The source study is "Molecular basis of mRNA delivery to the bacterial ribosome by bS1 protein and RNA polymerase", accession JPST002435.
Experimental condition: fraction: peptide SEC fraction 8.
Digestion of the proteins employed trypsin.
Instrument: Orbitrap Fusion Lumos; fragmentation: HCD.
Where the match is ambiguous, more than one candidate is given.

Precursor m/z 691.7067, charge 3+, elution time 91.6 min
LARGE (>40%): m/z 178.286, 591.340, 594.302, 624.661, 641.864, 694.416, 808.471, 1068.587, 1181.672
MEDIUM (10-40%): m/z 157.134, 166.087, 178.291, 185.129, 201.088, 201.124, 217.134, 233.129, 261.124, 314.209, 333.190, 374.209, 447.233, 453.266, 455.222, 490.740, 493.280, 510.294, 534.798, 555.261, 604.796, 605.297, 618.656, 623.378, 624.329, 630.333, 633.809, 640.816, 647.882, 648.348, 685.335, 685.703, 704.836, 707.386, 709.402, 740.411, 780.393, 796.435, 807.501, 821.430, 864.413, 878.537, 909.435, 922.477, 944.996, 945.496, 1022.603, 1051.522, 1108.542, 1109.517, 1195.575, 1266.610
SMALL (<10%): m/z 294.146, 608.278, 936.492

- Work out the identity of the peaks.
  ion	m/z
y3	333.190
y4	447.233
y5	594.302
y6	707.386
y7	821.430
y8	922.477
y9	1051.522
y10	1108.542
y11	1195.575
y12	1266.610
y12^2	633.809
y18^2	944.996
y18^3	630.333
b2	185.129
b7	694.416
b8	807.501
b9	878.537
a2	157.134
p-H2O^3	685.703
internal PLAEV	510.294
internal PLAEVL	623.378
y18^2+i	945.496

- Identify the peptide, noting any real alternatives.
  LAPLAEVLASGETNLFNSAR (secure)